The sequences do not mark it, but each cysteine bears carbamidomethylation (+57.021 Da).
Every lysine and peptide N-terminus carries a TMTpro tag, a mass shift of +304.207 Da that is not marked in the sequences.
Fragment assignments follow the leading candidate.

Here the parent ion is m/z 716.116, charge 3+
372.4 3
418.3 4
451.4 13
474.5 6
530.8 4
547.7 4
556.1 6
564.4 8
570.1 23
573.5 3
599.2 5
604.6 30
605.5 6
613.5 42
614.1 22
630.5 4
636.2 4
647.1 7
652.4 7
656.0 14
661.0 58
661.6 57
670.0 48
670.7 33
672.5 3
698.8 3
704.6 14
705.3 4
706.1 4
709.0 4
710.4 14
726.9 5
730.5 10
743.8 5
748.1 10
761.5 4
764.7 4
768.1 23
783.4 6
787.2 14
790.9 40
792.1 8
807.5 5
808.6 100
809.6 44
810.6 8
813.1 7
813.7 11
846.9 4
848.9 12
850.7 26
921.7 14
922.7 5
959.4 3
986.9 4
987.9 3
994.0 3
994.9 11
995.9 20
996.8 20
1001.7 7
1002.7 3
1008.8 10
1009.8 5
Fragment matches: 451.4 y1+, 564.4 y2+, 808.6 y4+, 921.7 y5+, 1008.8 y6+, 573.5 y7++, 418.3 b1+, 743.8 b4+, 1001.7 b7+, 570.1 b8++, 613.5 b9++, 670.0 b10++, 792.1 b12++, 848.9 b13++, 604.6 b9-H2O++, 661.0 b10-H2O++, 710.4 parent-H2O+++, 809.6 y4+ isotope, 922.7 y5+ isotope, 1002.7 b7+ isotope, 1009.8 y6+ isotope
Plausible peptides:
1) LVLIGSNHSLPFLK (99%)
Modified residues: only the fixed ones
Elemental formula: C89[13C]14H170N20[15N]4O24
Intensity explained: 50%
Bond coverage: 8 of 13
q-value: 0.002
Species: Homo sapiens
Observed mass: 2145.326 Da

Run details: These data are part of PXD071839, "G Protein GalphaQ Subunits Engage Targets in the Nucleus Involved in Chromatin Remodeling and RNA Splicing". The sample comes from Homo sapiens. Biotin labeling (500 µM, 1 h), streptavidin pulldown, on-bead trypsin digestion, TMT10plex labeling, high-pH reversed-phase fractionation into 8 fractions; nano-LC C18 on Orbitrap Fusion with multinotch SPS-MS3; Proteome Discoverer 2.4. Sample details: strain: HEK293A; material: cells; extract: streptavidin pulldown of biotinylated proteins; multiplexed conditions: Galphaq(Q209L)-TurboID, Galphaq(wild type)-TurboID, TurboID-CaaX control. Enzymatic digestion was performed using trypsin. MS2 spectra: CID, acquired on Orbitrap Fusion. MS2 resolution: low (0.5 m/z tolerance).